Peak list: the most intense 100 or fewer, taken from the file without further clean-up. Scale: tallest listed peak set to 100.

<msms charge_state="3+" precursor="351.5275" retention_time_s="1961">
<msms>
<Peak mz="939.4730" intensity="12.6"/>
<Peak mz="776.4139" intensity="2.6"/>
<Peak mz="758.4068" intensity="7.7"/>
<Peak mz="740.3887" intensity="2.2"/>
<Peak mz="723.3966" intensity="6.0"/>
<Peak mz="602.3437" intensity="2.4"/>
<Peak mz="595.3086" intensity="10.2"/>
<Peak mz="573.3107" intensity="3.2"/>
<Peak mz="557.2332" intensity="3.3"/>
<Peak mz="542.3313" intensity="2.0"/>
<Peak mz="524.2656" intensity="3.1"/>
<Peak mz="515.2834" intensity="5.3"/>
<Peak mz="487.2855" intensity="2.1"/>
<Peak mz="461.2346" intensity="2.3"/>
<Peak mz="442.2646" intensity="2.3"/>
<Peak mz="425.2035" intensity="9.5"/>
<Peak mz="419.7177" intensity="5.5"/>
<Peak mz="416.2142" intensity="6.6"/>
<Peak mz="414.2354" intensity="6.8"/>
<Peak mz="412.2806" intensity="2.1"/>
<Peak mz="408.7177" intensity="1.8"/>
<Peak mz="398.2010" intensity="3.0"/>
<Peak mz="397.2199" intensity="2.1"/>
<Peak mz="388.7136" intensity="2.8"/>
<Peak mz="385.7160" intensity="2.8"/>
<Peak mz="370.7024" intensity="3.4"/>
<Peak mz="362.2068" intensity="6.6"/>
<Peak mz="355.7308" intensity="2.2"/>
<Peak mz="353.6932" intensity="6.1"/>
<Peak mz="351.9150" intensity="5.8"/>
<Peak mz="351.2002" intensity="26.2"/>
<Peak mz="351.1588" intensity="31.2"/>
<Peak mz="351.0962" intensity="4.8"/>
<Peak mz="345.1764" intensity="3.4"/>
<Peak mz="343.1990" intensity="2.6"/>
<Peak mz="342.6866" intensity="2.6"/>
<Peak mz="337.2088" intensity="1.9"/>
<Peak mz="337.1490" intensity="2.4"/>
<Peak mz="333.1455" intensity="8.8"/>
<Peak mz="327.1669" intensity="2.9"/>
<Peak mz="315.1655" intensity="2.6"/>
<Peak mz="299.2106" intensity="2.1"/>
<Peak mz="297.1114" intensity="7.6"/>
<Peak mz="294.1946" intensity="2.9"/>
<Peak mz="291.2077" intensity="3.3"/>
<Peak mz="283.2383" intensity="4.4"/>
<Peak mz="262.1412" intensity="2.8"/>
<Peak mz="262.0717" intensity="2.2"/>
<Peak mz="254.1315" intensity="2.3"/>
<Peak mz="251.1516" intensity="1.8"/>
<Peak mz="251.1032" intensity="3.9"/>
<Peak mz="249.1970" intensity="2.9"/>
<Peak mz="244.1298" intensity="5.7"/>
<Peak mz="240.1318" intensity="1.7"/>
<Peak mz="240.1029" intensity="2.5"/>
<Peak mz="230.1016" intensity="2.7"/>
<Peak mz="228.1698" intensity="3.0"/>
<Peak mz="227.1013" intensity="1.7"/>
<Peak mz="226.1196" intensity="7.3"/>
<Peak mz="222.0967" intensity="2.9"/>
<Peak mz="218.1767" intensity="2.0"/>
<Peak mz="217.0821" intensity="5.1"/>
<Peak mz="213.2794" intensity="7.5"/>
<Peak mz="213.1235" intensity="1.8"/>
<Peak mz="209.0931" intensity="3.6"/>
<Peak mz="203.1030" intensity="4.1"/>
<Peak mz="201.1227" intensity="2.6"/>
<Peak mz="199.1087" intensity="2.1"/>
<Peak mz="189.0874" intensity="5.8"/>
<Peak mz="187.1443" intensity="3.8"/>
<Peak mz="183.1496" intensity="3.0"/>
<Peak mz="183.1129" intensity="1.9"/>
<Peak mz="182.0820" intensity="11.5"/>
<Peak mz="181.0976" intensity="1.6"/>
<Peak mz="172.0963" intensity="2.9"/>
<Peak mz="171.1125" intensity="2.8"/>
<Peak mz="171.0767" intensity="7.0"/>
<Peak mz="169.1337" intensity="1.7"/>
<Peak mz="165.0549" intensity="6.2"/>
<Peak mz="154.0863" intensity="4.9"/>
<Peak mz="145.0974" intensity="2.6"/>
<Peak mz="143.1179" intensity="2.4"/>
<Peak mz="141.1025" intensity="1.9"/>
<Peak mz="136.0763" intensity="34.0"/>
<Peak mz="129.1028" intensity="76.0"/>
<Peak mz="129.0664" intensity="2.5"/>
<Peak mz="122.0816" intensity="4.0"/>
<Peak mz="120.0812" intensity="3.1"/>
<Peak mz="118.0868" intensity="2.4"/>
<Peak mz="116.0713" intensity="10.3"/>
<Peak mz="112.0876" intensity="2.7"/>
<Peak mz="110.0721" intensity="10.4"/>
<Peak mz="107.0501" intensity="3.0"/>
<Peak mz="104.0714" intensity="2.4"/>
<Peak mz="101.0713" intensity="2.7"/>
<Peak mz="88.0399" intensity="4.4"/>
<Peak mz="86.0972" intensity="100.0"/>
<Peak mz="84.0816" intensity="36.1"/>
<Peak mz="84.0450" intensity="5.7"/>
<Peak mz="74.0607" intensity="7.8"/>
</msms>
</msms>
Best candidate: LTDKAVKDY (confidence 99%)
Monoisotopic mass: 1051.5550 Da
Mass error: +5.4 ppm
Share of listed intensity explained: 43%
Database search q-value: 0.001
Protein match: E3 ubiquitin-protein ligase UBR4 (UBR4, Q5T4S7)
Location: 5079-5087
Peak identities: 182.08 (y1 +Y), 297.11 (y2 +D), 425.20 (y3 +K), 524.27 (y4 +V), 595.31 (y5 +A), 723.40 (y6 +K), 362.21 (y6^2), 419.72 (y7^2 +D), 939.47 (y8 +T), 353.69 (y6-NH3^2), 461.23 (y8-H2O^2), 187.14 (a2), 315.17 (internal DKA), 327.17 (internal TDK-H2O), 343.20 (internal VKD), 345.18 (internal TDK), 414.24 (internal DKAV), 416.21 (internal TDKA), 74.06 (Imm-T), 84.08 (Imm-K-NH3), 86.10 (Imm-L/I), 88.04 (Imm-D), 136.08 (Imm-Y)

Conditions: Sample source (organism): Homo sapiens. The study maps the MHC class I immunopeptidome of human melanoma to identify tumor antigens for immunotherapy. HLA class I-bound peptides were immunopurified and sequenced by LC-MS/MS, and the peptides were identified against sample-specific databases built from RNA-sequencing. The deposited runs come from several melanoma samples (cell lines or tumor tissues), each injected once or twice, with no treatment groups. The analysis was done without digesting the sample with a protease. Acquired on orbitrap.